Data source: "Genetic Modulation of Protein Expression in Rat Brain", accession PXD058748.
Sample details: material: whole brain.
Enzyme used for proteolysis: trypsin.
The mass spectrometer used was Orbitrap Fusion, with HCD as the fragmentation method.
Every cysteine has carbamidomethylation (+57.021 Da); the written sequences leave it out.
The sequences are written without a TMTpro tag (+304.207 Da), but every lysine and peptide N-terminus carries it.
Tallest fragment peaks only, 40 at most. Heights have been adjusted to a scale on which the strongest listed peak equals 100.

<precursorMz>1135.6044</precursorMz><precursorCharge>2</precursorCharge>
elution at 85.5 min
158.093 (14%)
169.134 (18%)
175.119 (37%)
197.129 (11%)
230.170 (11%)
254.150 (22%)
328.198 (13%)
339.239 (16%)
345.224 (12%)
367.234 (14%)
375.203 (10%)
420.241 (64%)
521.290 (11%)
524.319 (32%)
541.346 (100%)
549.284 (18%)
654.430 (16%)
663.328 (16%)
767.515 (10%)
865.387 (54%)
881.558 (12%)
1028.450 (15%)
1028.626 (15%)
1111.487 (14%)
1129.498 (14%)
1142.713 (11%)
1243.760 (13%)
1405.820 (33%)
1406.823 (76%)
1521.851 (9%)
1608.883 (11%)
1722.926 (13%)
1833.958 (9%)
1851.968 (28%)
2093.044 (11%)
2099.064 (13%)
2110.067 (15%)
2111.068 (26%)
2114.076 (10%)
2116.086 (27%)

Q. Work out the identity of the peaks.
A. y1-NH3 (158.093), internal-PV-CO (169.134), y1 (175.119), internal-PV (197.129), internal-PVG (254.150), y3-NH3 (328.198), y3 (345.224), internal-IPVG (367.234), internal-LFN (375.203), b1 (420.241), a2 (521.290), y5-NH3 (524.319), y5 (541.346), b2 (549.284), y6 (654.430), b3 (663.328), y7 (767.515), b5 (865.387), y8 (881.558), b6 (1028.450), y9 (1028.626), b7-H2O (1111.487), b7 (1129.498), y12 (1405.820)

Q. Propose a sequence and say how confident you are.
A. DENSDYTLFNLIPVGLR (prob. 99%)

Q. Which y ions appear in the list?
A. y1, y3, y5, y6, y7, y8, y9 and y12.

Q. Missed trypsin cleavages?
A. Missed cleavages: none.

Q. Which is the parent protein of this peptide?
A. Fibroblast growth factor 12 (Fgf12, P61150), residues 98 to 114.

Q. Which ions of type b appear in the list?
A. b1, b2, b3, b5, b6 and b7.